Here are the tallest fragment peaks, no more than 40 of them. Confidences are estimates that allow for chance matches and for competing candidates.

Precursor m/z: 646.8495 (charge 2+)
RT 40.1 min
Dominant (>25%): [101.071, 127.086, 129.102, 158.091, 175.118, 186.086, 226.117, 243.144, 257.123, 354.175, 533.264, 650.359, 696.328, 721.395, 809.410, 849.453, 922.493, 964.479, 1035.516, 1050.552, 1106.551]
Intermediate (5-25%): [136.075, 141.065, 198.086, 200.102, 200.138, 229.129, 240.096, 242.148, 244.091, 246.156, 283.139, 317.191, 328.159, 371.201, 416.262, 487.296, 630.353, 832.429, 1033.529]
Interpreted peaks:
- 175.118: y1 +R
- 246.156: y2 +A
- 317.191: y3 +A
- 533.264: y5 +SE
- 696.328: y6 +Y
- 809.410: y7 +L
- 922.493: y8 +L
- 1050.552: y9 +Q
- 243.144: b2 +[Carbamyl]-AK
- 371.201: b3 +Q
- 158.091: y1-NH3
- 229.129: y2-NH3
- 1033.529: y9-NH3
- 226.117: b2-NH3
- 354.175: b3-NH3
- 242.148: QL internal
- 101.071: immonium Q
- 136.075: immonium Y
Likeliest peptide: [Carbamyl]-AKQLLYSEAAR [fairly confident]
Mods: carbamylation on the N-terminus | Theoretical neutral mass: 1291.6884 Da | Error: -3.1 ppm | Explained intensity: 51% | Protein: Chaperonin GroEL (groEL, A0A0K2G9S5) | Location: 2-12 | Precursor neutral mass: 1291.684 Da | Order taken from the database: A1-K2, S7-E8

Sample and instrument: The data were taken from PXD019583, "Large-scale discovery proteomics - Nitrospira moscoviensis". The sample material stems from Nitrospira moscoviensis. Sample details: run type: fraction series; strain: M-1; genome: NZ_CP011801.1; material: cells; medium: NOB mineral salts medium with nitrite; setting: membrane bioreactor, steady state; extract: soluble protein fraction, high pH reversed-phase fractionated; fraction: high pH fraction 3. The proteins underwent trypsin digestion. Which instrument? Q Exactive.